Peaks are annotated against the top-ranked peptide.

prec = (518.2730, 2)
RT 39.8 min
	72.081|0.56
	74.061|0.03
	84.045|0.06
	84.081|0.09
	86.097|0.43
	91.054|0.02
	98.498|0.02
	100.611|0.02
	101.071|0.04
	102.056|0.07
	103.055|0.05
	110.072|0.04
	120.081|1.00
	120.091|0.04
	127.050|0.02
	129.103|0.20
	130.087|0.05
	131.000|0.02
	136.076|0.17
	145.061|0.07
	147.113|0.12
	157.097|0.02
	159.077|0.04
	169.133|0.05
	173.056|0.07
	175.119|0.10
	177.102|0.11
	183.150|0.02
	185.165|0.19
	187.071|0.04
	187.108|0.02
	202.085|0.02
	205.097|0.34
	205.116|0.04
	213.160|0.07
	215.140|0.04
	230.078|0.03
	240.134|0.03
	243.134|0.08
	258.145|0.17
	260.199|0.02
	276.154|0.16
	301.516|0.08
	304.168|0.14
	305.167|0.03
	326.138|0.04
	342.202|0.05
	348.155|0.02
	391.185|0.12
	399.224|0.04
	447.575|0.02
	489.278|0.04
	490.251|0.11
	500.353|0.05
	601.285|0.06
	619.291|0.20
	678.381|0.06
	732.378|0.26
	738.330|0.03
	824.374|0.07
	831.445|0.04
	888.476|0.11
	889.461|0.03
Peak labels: imm V = 72.081 | imm E-H2O = 84.045 | imm K-NH3 = 84.081 | imm L/I = 86.097 | imm E = 102.056 | imm F = 120.081 | y1-H2O = 129.103 | y1-NH3 = 130.087 | y1 = 147.113 | int. GV = 157.097 | a2 = 177.102 | int. VI-CO = 185.165 | b2 = 205.097 | int. VI = 213.160 | int. IE-CO = 215.140 | int. IE = 243.134 | y2-H2O = 258.145 | y2 = 276.154 | b3 = 304.168 | int. VIE = 342.202 | y3 = 391.185 | int. GVIE = 399.224 | y4 = 490.251 | y5-H2O = 601.285 | y5 = 619.291 | y6 = 732.378 | y7 = 831.445 | y8 = 888.476
Ranking:
  FGVIEVDEK (99%)
Modified residues: none
Formula: C47H74N10O16
Matched intensity: 77%
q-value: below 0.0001
Protein: Lipid II isoglutaminyl synthase (glutamine-hydrolyzing) subunit MurT (murT, A0ABY6I485)
Protein's organism: Streptomyces peucetius
Neutral mass: 1034.531 Da
Order not shown by the fragments: none

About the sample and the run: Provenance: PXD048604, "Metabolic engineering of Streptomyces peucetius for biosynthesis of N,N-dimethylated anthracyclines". The sample under study is from Streptomyces peucetius subsp. caesius. Digestion: trypsin. Instrument = Q Exactive HF; fragmentation = HCD.